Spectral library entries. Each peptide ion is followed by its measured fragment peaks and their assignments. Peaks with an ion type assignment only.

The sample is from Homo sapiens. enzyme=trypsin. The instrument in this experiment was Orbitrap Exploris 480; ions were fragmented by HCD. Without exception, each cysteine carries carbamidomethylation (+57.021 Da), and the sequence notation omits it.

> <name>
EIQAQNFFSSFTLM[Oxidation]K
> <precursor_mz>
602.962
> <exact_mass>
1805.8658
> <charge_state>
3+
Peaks
120.081   100.00 Imm-F; 129.102   6.28 y1-H2O;
130.086   7.41 y1-NH3; 147.113   15.09 y1;
215.139   17.19 a2; 225.124   5.60 b2-H2O;
243.134   4.58 b2; 353.181   12.26 b3-H2O;
371.193   5.11 b3; 424.220   3.69 b4-H2O;
508.280   8.68 y4; 655.348   4.88 y5;
684.332   12.59 b6; 742.377   15.30 y6;
765.413   13.42 y7-CH4SO; 829.413   23.54 y7;
831.401   4.46 b7; 912.483   6.34 y8-CH4SO;
976.479   11.11 y8
//
Estimated probability: 98%